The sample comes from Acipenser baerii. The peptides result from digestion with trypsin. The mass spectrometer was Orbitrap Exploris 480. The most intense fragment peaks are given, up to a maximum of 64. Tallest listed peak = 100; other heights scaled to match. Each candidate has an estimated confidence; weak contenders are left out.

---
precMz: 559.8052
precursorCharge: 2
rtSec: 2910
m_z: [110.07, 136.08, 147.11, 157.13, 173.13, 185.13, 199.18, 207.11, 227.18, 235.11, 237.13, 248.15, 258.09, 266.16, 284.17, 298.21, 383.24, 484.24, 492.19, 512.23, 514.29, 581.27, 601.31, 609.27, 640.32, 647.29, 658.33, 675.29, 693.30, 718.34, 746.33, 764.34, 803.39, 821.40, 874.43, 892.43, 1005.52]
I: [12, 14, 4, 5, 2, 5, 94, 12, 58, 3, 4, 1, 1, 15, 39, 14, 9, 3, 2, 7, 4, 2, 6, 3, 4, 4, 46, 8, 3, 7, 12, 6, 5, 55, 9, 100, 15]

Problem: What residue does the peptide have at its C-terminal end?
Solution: K = lysine.

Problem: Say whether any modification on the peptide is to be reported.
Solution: No, none.

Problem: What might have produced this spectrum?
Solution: LLAYGSMVHK
Match confidence: 0.99
Lower-ranked matches: none found

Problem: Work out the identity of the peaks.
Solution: 892.43 = y8; 199.18 = a2; 227.18 = b2; 821.40 = y7; 658.33 = y6; 284.17 = y2; 266.16 = y2-H2O; 1005.52 = y9; 298.21 = b3; 136.08 = immonium Y; 110.07 = immonium H; 207.11 = int. AY-CO; 874.43 = y8-H2O; 383.24 = y3; 601.31 = y5; 185.13 = int. LA; 157.13 = int. LA-CO; 803.39 = y7-H2O; 237.13 = int. VH; 147.11 = y1; 640.32 = y6-H2O; 235.11 = int. AY

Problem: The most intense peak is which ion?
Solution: The signal at m/z 892.43 is annotated y8: the last 8 residues (AYGSMVHK), charge 1+.

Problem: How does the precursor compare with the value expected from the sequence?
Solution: The error is +0.4 ppm relative to the theoretical m/z of 559.8050.